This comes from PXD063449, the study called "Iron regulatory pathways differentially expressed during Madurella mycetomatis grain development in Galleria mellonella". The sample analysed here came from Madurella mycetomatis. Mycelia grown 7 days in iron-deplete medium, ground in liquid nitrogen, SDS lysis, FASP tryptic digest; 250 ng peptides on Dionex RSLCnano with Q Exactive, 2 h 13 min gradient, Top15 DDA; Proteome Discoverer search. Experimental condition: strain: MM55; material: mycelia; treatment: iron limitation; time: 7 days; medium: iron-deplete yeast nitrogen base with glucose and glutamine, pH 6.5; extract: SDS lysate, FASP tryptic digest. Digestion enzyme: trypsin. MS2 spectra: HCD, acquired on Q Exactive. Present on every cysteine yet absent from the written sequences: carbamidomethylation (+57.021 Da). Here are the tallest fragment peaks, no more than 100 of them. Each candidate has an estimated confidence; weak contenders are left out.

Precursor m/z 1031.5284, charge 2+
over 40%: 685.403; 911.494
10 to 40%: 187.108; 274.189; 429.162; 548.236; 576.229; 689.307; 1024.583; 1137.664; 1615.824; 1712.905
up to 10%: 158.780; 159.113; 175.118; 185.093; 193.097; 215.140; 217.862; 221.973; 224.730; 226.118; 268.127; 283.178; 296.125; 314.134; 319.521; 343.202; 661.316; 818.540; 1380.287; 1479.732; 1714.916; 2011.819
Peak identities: 175.118 y1 +R | 274.189 y2 +V | 685.403 y6 | 911.494 y8 +PE | 1024.583 y9 +L | 1137.664 y10 +L | 1615.824 y14 | 1712.905 y15 +P | 187.108 b2 +SV | 159.113 a2 | 185.093 int PS | 283.178 int PGK | 296.125 int PSE-H2O | 314.134 int PSE | 429.162 int PSED | 576.229 int PSEDF
Possible peptides: {"SVYPSEDFLLPEPGKEVR": "99%"}
Modified residues: none
Theoretical neutral mass: 2061.0419 Da
Error: +0.2 ppm
Explained intensity: 71%
Taxon: Madurella mycetomatis
Measured neutral mass: 2061.042 Da
Stretches of unproven order: S1-V2, S5-F8, P11-E12, P13-E16